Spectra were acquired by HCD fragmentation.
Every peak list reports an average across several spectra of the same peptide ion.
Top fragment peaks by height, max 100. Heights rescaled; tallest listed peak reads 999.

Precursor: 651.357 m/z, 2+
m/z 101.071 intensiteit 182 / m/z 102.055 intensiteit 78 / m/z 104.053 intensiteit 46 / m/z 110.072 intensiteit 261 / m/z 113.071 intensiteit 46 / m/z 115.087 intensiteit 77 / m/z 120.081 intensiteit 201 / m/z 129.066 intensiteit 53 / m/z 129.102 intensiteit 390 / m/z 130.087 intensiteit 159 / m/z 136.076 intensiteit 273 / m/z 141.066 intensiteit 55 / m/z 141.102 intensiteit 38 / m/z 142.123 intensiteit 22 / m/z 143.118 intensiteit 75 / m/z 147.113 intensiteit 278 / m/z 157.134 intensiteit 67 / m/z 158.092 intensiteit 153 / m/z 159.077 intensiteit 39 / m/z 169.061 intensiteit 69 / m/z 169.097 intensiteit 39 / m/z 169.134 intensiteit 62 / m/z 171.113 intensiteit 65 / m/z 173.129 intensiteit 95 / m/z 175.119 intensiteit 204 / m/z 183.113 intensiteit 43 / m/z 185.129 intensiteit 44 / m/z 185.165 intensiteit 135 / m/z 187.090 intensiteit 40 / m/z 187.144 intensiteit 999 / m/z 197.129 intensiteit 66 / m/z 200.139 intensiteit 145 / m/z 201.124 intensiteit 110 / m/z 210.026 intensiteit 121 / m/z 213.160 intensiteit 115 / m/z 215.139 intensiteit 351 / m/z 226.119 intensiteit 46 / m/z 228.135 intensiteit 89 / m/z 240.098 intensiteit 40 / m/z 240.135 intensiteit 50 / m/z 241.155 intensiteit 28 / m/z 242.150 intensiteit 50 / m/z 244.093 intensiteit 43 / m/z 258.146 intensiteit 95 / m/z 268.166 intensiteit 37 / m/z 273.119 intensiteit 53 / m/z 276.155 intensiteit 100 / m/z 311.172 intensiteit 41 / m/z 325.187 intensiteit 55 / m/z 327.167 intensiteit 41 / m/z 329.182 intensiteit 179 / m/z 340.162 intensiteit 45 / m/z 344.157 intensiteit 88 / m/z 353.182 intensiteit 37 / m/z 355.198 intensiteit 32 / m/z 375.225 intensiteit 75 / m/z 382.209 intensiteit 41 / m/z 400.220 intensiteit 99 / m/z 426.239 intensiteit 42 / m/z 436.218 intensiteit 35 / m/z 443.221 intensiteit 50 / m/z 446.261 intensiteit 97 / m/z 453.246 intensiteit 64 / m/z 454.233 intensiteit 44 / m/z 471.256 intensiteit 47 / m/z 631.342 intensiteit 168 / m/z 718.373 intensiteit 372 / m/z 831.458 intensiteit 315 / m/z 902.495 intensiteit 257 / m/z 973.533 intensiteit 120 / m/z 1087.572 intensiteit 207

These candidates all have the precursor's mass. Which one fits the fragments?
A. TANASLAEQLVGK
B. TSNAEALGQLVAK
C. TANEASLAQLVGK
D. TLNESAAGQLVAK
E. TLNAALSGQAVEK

E

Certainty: near certain
Fragment assignments: 101.071 -> imm(Q) | 102.055 -> imm(E) | 129.102 -> y(1)-H2O+ | 130.087 -> y(1)-NH3+ | 143.118 -> int. AV-CO | 147.113 -> y(1)+ | 157.134 -> int. AL-CO | 171.113 -> int. AV | 173.129 -> int. LS-CO | 183.113 -> int. LS-H2O | 185.129 -> int. AL | 187.144 -> a(2)+ | 197.129 -> b(2)-H2O+ | 200.139 -> int. LN-CO | 201.124 -> int. LS | 215.139 -> b(2)+ | 228.135 -> int. LN | 258.146 -> y(2)-H2O+ | 273.119 -> int. SGQ | 276.155 -> y(2)+ | 311.172 -> b(3)-H2O+ | 329.182 -> b(3)+ | 344.157 -> int. SGQA | 375.225 -> y(3)+ | 382.209 -> b(4)-H2O+ | 400.220 -> b(4)+ | 446.261 -> y(4)+ | 453.246 -> b(5)-H2O+ | 454.233 -> b(5)-NH3+ | 471.256 -> b(5)+ | 631.342 -> y(6)+ | 718.373 -> y(7)+ | 831.458 -> y(8)+ | 902.495 -> y(9)+ | 973.533 -> y(10)+ | 1087.572 -> y(11)+